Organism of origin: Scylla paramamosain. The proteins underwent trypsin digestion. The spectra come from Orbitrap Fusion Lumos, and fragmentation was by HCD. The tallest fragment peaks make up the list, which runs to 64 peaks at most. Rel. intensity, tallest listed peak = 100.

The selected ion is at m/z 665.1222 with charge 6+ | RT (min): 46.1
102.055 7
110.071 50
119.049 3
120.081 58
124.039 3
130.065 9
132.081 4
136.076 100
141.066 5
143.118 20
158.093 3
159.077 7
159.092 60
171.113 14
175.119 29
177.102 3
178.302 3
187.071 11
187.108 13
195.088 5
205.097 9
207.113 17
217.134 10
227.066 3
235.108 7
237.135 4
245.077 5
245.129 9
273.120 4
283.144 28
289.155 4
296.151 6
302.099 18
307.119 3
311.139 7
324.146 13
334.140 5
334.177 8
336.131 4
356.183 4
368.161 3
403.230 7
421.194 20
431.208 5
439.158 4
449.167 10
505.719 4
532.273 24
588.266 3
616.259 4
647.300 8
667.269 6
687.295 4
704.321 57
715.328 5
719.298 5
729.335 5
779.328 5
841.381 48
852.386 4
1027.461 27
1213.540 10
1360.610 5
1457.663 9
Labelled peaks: y1 (175.119); y3 (403.230); y4 (532.273); y5 (647.300); y6 (704.321); y7 (841.381); y7(2+) (421.194); y8 (1027.461); y9 (1213.540); y10 (1360.610); y11 (1457.663); y11(2+) (729.335); b2 (171.113); b3 (334.177); y1-NH3 (158.093); y2-NH3 (273.120); y6-NH3 (687.295); y8-NH3(2+) (505.719); a2 (143.118); int(GE-CO) (159.077); int(FG-CO) (177.102); int(GE) (187.071); int(HG) (195.088); int(FG) (205.097); int(AY-CO) (207.113); int(FP-CO) (217.134); int(ED-H2O) (227.066); int(AY) (235.108); int(HV) (237.135); int(ED) (245.077); int(FP) (245.129); int(YF-CO) (283.144); int(HW-CO) (296.151); int(GED) (302.099); int(YF) (311.139); int(HW) (324.146); int(FGE) (334.140); int(YFG) (368.161); int(PFW) (431.208); int(HGDE) (439.158); int(FGED) (449.167); imm. E (102.055); imm. H (110.071); imm. F (120.081); imm. Y (136.076); imm. W (159.092)
Putative peptide: VAYFGEDVGM[+15.9949]NSHHVHWHM[+15.9949]DFPFWWHGDEIDR (prob. 90%)
Calculated monoisotopic mass: 3984.6950 Da; Error: -1.4 ppm; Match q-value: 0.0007; Taxon: Scylla paramamosain